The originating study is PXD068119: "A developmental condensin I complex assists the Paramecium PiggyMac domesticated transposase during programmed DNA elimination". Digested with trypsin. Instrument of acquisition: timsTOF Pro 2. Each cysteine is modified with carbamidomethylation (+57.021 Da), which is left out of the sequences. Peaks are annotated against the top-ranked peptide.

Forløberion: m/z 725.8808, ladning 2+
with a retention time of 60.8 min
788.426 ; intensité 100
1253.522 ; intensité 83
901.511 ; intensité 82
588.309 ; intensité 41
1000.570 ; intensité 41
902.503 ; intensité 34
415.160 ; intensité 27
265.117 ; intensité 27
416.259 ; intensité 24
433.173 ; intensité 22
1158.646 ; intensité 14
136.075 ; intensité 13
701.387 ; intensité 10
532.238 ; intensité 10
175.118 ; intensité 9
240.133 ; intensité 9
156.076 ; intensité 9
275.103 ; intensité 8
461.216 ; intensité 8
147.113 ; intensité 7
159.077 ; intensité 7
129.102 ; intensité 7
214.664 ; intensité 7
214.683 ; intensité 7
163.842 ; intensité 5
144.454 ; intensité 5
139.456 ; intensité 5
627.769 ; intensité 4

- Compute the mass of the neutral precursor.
  1449.747 Da, the result of (m/z minus 1.00728) times 2.

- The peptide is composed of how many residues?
  14 residues.

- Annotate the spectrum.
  [(175.118, "y1"), (416.259, "y4"), (588.309, "y6"), (701.387, "y7"), (788.426, "y8"), (901.511, "y9"), (1000.570, "y10"), (1158.646, "y12"), (275.103, "b2-H2O"), (433.173, "b4-H2O"), (532.238, "b5-H2O"), (265.117, "a2"), (159.077, "int GT"), (136.075, "immonium Y")]

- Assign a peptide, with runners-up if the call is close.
  - EYGTVISIGDGIAR, probability 99%

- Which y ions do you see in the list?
  y1, y4, y6, y7, y8, y9, y10 and y12.

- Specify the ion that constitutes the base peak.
  That's y8 at m/z 788.426, in other words the last 8 residues (SIGDGIAR), charge 1+.

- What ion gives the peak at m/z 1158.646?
  Peak at m/z 1158.646, assigned y12: the last 12 residues (GTVISIGDGIAR), charge 1+.

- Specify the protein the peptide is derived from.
  ATP synthase subunit alpha (GSPATT00013628001, A0D564), residues 50 to 63 (other genes whose proteins hold it: 4).